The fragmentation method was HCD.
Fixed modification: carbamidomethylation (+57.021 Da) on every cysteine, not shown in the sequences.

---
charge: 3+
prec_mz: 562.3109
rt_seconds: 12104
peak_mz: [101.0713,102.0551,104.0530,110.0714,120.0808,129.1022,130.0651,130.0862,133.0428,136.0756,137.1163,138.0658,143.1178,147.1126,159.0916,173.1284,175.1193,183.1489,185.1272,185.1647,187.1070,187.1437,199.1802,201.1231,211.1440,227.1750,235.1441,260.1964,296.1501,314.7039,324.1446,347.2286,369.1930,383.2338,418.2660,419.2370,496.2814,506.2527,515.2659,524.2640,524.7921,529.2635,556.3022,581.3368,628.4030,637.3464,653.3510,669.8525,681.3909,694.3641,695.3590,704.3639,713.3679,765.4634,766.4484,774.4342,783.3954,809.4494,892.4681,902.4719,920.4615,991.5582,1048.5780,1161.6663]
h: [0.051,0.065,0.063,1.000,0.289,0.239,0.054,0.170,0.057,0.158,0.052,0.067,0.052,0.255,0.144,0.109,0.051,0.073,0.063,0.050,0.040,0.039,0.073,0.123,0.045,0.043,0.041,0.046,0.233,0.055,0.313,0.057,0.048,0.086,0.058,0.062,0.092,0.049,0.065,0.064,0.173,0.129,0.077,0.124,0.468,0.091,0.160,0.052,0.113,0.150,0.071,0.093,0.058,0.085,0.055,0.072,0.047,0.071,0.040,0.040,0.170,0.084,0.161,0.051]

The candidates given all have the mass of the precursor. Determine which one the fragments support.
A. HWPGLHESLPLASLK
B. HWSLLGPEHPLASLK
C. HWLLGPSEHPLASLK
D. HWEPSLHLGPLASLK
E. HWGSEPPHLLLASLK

The answer is B.

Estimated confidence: high
Peaks accounted for: immonium E 102.0551, immonium H 110.0714, y(1)-H2O 129.1022, y(1)-NH3 130.0862, y(1) 147.1126, immonium W 159.0916, PL-CO internal 183.1489, LA internal 185.1272, LL-CO internal 199.1802, y(4)-NH3^2 201.1231, PL internal 211.1440, LL internal 227.1750, y(2) 260.1964, a(2) 296.1501, y(6)^2 314.7039, b(2) 324.1446, y(3) 347.2286, y(7)^2 383.2338, y(4) 418.2660, HPLA internal 419.2370, y(9)^2 496.2814, b(4)-H2O 506.2527, b(4) 524.2640, y(10)^2 524.7921, b(9)^2 529.2635, prec-H2O^3 556.3022, y(11)^2 581.3368, y(6) 628.4030, b(5) 637.3464, b(12)^2 669.8525, y(13)^2 681.3909, b(6) 694.3641, b(13)-H2O^2 704.3639, b(13)^2 713.3679, y(7) 765.4634, y(14)^2 774.4342, a(8) 892.4681, b(8) 920.4615, y(9) 991.5582, y(10) 1048.5780, y(11) 1161.6663